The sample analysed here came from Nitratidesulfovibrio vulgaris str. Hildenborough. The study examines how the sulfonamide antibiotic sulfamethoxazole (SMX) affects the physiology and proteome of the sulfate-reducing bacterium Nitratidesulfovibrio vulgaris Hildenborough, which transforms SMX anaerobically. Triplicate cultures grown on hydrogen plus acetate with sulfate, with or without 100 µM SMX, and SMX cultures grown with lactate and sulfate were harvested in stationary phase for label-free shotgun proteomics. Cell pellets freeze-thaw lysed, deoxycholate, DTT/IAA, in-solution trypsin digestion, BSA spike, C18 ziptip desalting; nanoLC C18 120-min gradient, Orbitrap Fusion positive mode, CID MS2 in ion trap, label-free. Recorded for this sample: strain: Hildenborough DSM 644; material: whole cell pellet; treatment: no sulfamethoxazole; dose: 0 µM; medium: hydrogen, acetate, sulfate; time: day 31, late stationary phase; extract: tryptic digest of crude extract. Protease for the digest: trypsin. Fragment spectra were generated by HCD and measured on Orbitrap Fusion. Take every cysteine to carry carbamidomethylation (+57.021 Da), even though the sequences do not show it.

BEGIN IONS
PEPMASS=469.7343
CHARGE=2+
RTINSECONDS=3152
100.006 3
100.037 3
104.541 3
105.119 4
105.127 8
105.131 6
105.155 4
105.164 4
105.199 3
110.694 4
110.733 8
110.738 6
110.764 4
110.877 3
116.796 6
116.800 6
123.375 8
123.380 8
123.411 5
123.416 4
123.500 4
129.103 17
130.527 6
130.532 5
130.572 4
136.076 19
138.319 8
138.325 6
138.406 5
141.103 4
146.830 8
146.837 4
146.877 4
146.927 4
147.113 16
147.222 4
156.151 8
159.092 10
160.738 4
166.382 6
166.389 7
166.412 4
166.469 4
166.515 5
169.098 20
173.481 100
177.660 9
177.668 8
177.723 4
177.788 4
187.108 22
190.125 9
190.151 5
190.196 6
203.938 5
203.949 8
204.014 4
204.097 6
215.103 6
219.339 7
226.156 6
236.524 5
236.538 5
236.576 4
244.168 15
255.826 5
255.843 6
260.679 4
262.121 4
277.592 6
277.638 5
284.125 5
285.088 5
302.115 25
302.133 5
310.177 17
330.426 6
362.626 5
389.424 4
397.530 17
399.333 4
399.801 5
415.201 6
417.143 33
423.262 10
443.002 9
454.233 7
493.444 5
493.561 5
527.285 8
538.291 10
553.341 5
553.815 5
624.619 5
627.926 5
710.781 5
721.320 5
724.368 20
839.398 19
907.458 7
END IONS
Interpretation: VDWDLYK [0.99]
Modified residues: none | Formula: C45H63N9O13 | Calculated mass: 937.4545 Da | Intensity explained: 20% | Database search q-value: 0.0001 | Species: Nitratidesulfovibrio vulgaris | Precursor neutral mass: 937.454 Da | Order not shown by the fragments: none
Assigned peaks: {"129.103": "y1-H2O", "136.076": "Imm-Y", "147.113": "y1", "159.092": "Imm-W", "187.108": "a2", "215.103": "b2", "310.177": "y2", "423.262": "y3", "538.291": "y4", "724.368": "y5", "839.398": "y6"}